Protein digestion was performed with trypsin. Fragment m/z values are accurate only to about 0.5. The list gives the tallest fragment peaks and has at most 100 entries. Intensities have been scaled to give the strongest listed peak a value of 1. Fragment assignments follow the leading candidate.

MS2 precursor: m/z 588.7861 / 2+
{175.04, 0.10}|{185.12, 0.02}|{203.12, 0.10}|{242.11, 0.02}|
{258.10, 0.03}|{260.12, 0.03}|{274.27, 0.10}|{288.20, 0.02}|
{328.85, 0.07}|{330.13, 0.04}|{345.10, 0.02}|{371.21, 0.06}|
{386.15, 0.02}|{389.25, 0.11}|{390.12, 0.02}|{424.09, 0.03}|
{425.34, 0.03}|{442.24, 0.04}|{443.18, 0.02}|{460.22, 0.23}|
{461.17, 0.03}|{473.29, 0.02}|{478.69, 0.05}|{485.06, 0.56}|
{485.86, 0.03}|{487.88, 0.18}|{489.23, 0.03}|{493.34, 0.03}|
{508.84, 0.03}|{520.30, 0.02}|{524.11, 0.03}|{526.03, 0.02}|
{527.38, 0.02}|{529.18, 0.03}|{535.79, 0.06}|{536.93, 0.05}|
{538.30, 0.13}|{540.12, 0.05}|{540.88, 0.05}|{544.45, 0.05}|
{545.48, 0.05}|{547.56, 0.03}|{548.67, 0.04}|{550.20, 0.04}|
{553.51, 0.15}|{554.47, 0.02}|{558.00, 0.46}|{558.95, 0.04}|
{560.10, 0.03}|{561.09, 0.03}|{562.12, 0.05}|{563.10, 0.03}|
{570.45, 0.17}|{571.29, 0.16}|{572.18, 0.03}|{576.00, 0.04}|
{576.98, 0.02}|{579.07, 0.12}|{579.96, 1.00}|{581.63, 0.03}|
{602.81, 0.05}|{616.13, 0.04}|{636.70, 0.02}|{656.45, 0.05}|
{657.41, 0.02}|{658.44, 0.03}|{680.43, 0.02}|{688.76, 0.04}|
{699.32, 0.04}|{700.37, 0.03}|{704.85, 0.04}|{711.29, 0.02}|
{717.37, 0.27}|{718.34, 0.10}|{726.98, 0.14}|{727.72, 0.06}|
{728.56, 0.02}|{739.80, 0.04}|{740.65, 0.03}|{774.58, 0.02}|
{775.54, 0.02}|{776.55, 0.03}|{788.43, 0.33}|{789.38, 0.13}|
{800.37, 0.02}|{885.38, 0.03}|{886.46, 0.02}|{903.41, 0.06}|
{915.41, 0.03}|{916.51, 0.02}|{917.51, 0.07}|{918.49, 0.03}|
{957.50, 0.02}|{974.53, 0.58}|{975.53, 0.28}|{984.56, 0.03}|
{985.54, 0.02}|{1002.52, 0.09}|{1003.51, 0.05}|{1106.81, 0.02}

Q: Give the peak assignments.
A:
175.04: y1 or a2
185.12: b2-H2O
203.12: b2
242.11: b3-H2O
260.12: b3
274.27: y2
371.21: b4-H2O
389.25: b4
390.12: b4 13C
460.22: b5 or y3
487.88: y8(2+)
538.30: y9(2+)
579.96: prec-H2O(2+)
717.37: y5 or b7
788.43: y6
789.38: y6 13C
885.38: b8-H2O
903.41: b8
917.51: y7
918.49: y7 13C
957.50: y8-NH3
974.53: y8
975.53: y8 13C
984.56: b9-H2O
1002.52: b9
1003.51: b9 13C

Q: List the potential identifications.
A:
#1 TTGEAQEWVR, very high

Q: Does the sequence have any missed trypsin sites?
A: Zero.

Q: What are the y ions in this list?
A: y2, y6, y7, y8 and y9.

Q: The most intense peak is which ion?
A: m/z 579.96: prec-H2O(2+), the whole peptide after loss of water.

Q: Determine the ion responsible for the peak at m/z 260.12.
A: The ion b3 accounts for m/z 260.12: the first 3 residues (TTG), charge 1+.